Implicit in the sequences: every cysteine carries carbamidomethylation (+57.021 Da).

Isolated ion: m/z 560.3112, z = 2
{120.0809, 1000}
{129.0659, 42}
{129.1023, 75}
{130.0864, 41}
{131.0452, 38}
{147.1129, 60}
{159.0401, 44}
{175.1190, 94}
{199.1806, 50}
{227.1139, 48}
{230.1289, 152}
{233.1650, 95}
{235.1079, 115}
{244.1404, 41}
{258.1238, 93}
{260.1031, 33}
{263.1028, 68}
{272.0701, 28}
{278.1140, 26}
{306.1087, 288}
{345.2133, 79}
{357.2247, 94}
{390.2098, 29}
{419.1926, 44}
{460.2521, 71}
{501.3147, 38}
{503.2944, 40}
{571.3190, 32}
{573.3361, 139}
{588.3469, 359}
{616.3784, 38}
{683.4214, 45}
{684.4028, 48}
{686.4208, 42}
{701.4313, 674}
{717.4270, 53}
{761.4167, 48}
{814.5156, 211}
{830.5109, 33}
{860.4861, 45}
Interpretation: [Carbamyl]-DFIISRPTK - almost certain
Modifications: carbamylation on the N-terminus; Formula: C50H82N14O15; Calculated monoisotopic mass: 1118.6084 Da; Precursor error: -0.5 ppm; Share of listed intensity explained: 70%; Bond coverage: 7 of 8; Taxon: Homo sapiens; Measured neutral mass: 1118.608 Da; Stretches of unproven order: P7-T8
Explained peaks: imm F (120.0809), y1-H2O+ (129.1023), y1-NH3+ (130.0864), a1+ (131.0452), y1+ (147.1129), b1+ (159.0401), SR internal (244.1404), a2+ (278.1140), b2+ (306.1087), y3+ (345.2133), ISR internal (357.2247), b3+ (419.1926), y4+ (501.3147), y5-NH3+ (571.3190), y5+ (588.3469), y6-H2O+ (683.4214), y6-NH3+ (684.4028), y6+ (701.4313), y7+ (814.5156)

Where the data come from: Source species: Homo sapiens. Sample conditions: clinical group: histologically normal; time: adult; material: CD4+ T cells; extract: basic reversed-phase peptide fractionation; method: basic reversed-phase fractionation, LTQ Orbitrap Velos; fraction: 08. Digest: trypsin. Fragmentation | HCD.